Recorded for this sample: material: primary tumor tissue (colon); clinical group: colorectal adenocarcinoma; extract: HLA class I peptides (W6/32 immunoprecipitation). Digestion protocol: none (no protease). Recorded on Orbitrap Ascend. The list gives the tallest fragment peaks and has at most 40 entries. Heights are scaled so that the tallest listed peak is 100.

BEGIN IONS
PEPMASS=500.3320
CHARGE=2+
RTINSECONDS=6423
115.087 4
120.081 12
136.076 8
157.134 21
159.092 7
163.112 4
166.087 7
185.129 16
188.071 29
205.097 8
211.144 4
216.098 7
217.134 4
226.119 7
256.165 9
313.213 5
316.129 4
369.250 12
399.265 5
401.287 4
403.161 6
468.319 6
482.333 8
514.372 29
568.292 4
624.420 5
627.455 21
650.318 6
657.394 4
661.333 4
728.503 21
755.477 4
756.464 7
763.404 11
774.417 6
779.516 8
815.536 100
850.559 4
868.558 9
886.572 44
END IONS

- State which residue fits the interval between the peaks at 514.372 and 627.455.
  The spacing of 113.083 matches leucine or isoleucine (L/I), whose residue mass is 113.084.

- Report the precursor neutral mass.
  Multiplying (m/z − 1.00728) by 2 gives a neutral mass of 998.649 Da.

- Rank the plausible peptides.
  IASTILRLI, almost certain

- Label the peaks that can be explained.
  401.287 [y3]; 514.372 [y4]; 627.455 [y5]; 728.503 [y6]; 815.536 [y7]; 886.572 [y8]; 185.129 [b2]; 755.477 [b7]; 868.558 [b8]; 399.265 [y7-H2O++]; 850.559 [b8-H2O]; 157.134 [a2]

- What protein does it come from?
  Inositol 1,4,5-trisphosphate-gated calcium channel ITPR1 (ITPR1, Q14643), residues 2345 to 2353.

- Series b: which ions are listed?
  b2, b7 and b8.

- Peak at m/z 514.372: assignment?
  The m/z 514.372 peak is y4, meaning the last 4 residues (LRLI), charge 1+.

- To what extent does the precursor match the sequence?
  The calculated m/z comes out at 500.3317, for an error of +0.6 ppm.